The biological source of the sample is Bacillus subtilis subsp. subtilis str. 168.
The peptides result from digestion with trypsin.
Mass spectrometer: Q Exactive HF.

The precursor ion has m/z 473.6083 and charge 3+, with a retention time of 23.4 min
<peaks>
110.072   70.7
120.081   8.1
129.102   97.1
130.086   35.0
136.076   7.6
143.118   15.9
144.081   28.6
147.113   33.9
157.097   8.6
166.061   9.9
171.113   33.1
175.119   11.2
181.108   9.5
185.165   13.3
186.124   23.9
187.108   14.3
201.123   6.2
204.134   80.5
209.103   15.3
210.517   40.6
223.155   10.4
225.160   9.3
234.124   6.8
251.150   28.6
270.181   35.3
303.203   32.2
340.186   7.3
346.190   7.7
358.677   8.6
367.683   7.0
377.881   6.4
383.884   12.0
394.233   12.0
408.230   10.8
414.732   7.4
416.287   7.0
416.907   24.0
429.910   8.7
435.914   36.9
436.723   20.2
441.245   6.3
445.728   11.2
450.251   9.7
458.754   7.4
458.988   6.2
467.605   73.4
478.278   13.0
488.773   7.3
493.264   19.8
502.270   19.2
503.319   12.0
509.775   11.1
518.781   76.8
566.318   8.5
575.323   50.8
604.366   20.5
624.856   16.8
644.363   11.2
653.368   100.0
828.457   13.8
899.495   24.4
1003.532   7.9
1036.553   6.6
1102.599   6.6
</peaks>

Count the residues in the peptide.
It has 14 residues.

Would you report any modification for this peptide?
No modification to report.

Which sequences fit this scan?
  LGVLHASHTSIVGK (0.99)

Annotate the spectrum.
110.072: H immonium; 129.102: y1-H2O; 130.086: y1-NH3; 143.118: a2; 147.113: y1; 157.097: int(GV); 171.113: b2; 181.108: int(HA-CO); 186.124: y2-H2O; 187.108: y2-NH3; 201.123: int(SI); 204.134: y2; 209.103: int(HA); 223.155: int(LH-CO); 251.150: int(LH); 270.181: b3; 303.203: y3; 383.884: y11+++; 408.230: b8++; 414.732: y8++; 416.287: y4; 416.907: y12+++; 435.914: y13+++; 441.245: y9-H2O++; 450.251: y9++; 458.754: b9++; 467.605: precursor-H2O+++; 493.264: b10-H2O++; 502.270: b10++; 503.319: y5; 509.775: y10-H2O++; 518.781: y10++; 566.318: y11-H2O++; 575.323: y11++; 604.366: y6; 624.856: y12++; 644.363: y13-H2O++; 653.368: y13++; 828.457: y8; 899.495: y9; 1003.532: b10; 1036.553: y10